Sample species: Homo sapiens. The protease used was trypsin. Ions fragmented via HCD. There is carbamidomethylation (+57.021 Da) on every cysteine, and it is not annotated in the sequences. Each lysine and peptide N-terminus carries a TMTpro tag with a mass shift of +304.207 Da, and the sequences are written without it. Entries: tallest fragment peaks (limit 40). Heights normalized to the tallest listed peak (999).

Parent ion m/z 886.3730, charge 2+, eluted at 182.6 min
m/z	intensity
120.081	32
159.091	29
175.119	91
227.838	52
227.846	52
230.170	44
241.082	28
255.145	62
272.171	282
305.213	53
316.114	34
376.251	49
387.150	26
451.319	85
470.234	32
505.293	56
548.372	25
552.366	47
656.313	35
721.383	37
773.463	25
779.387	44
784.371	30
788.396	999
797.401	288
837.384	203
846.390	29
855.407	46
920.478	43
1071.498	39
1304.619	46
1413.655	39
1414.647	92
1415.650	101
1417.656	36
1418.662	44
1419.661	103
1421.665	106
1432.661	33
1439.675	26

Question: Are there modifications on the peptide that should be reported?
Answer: Yes, list phosphorylation on S4 and phosphorylation on S9.

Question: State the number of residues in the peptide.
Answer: The peptide is 12 residues long.

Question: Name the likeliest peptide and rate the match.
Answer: AEFS(+79.97)AGAWS(+79.97)EPR
Reliability: 0.99
Competing matches: none in contention

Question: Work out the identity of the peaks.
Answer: imm(F) at 120.081, imm(W) at 159.091, y1+ at 175.119, y2-NH3+ at 255.145, y2+ at 272.171, whole tag at 305.213, b1+ at 376.251, y4-H3PO4+ at 470.234, b2+ at 505.293, y5-H3PO4+ at 656.313, b4-H3PO4+ at 721.383, y7-H3PO4+ at 784.371, precursor-H3PO4++ at 837.384, y8-H3PO4+ at 855.407, b7-H3PO4+ at 920.478

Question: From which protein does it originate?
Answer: ADP-ribosylation factor-like protein 6-interacting protein 6 (ARL6IP6, Q8N6S5), residues 57 to 68.

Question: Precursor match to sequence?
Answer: Theoretical m/z 886.3743; mass error -1.5 ppm.

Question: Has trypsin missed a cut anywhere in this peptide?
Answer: None present.